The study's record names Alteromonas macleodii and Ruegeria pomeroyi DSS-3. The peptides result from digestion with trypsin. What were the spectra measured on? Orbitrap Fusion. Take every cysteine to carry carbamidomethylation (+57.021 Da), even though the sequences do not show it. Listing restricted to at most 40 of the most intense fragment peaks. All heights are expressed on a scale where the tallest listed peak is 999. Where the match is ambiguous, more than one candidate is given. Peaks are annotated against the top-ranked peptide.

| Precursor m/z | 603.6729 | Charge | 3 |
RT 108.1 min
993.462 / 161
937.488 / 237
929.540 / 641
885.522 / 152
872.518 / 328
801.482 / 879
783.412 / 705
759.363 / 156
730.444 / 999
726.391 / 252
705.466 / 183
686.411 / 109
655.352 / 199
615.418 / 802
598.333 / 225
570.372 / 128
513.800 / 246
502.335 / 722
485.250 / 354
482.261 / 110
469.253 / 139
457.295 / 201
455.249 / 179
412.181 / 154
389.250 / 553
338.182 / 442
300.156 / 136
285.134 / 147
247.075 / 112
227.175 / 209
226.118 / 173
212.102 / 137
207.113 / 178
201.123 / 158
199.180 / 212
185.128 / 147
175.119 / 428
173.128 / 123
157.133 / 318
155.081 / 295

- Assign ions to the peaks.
  175.119 y1, 389.250 y3, 502.335 y4, 615.418 y5, 730.444 y6, 801.482 y7, 872.518 y8, 929.540 y9, 513.800 y10++, 201.123 b2, 338.182 b3, 485.250 b4, 598.333 b5, 655.352 b6, 726.391 b7, 783.412 b8, 937.488 b10, 173.128 a2, 155.081 internal GP, 199.180 internal LL-CO, 212.102 internal GPG, 226.118 internal AGP, 227.175 internal LL, 285.134 internal HF, 300.156 internal ADL, 412.181 internal PGAAD

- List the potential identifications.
  - TVHFIGAGPGAADLLTLR (99%)

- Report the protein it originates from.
  Precorrin-4 C11-methyltransferase (cobM, Q5LPH7, Ruegeria pomeroyi), residues 2 to 19.

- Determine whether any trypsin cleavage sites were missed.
  None.